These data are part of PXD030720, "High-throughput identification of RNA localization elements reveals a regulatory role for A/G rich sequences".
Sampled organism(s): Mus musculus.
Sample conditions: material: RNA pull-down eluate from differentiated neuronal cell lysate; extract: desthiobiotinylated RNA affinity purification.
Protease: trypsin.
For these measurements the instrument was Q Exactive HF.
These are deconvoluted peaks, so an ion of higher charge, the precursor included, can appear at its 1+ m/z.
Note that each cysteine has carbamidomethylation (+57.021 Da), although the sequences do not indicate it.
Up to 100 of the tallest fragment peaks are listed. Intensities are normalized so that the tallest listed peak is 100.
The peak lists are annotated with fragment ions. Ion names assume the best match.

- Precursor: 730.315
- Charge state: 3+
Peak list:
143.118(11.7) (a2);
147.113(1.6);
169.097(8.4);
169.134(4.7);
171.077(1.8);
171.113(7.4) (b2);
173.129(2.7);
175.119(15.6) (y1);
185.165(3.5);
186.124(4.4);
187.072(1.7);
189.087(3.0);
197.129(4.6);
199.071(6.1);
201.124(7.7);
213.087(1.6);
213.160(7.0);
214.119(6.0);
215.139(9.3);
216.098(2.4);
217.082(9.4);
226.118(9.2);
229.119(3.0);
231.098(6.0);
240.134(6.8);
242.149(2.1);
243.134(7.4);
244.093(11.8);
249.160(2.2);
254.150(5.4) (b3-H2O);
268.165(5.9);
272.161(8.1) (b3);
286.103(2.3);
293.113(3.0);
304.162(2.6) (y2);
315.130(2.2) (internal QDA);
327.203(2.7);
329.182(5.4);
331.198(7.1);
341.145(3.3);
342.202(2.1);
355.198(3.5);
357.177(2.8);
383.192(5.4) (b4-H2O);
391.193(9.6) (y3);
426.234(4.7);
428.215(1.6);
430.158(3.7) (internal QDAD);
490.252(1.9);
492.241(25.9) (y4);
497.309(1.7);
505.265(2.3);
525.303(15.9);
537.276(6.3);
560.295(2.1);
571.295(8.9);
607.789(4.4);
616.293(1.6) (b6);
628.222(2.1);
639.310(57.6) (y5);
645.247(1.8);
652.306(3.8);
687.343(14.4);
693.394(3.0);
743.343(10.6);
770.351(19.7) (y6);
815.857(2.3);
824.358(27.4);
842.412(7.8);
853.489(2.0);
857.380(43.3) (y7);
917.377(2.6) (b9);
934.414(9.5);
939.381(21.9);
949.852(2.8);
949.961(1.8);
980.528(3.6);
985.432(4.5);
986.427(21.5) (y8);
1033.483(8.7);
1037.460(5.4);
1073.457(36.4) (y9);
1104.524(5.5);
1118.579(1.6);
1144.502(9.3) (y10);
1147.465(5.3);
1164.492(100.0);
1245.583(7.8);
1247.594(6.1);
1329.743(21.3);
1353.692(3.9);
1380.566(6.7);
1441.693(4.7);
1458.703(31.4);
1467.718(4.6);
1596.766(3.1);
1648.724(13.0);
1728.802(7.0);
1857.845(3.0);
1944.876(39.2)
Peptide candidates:
* GLTESQDADQASESMFTSER	very high, 99%
Modifications: none | Calculated monoisotopic mass: 2187.9226 Da | Explained intensity: 32% | From protein: 18S rRNA (guanine-N(7))-methyltransferase (Bud23, Q9CY21) | Position in protein: 215-234 | Residues whose order the peaks leave open: G1-L2, E4-Q6, D7-D9